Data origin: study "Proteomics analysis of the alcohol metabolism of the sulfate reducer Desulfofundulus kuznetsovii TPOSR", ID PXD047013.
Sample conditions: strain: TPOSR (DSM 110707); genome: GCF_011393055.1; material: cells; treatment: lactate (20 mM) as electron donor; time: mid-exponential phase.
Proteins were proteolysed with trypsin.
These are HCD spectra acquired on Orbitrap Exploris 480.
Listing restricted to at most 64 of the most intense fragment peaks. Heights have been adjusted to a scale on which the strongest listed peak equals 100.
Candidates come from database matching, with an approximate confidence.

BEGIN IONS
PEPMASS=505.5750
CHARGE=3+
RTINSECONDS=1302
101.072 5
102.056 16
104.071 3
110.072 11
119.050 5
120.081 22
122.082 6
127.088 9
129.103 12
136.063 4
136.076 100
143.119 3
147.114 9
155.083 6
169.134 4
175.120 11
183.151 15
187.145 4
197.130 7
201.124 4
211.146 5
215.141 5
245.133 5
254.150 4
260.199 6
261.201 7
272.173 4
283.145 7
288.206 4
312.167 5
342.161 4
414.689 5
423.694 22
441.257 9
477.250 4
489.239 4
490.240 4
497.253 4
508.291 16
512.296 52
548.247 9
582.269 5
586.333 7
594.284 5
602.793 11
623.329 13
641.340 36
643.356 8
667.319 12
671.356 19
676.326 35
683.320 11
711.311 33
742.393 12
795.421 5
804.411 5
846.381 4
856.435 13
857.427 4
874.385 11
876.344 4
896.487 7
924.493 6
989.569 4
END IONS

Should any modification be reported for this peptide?
Yes. Modification entry: oxidation on H9.

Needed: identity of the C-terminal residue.
Arginine (R)

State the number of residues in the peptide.
It contains 11 residues.

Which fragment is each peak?
175.120 -> y1 +R | 288.206 -> y2 +I | 441.257 -> y3 +H[Oxidation] | 512.296 -> y4 +A | 641.340 -> y5 +E | 804.411 -> y6 +Y | 602.793 -> y9^2 +RDE | 676.326 -> y10^2 +F | 582.269 -> b4 | 711.311 -> b5 +E | 874.385 -> b6 +Y | 623.329 -> y5-H2O | 312.167 -> y5-H2O^2 | 594.284 -> y9-NH3^2 | 667.319 -> y10-H2O^2 | 283.145 -> a2 | 683.320 -> a5 | 846.381 -> a6 | 548.247 -> int(FRDE) | 102.056 -> Imm-E | 110.072 -> Imm-H | 120.081 -> Imm-F | 136.076 -> Imm-Y

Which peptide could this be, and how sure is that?
YFRDEYEAH[Oxidation]IR, 0.90

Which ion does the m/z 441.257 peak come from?
m/z 441.257 is due to y3, that is, the last 3 residues (HIR), charge 1+.

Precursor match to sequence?
With a calculated m/z of 505.5723, the error comes to +5.4 ppm.

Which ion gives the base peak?
That peak, m/z 136.076, is Imm-Y: the immonium ion of tyrosine.

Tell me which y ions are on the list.
y1, y2, y3, y4, y5, y6, y9 and y10.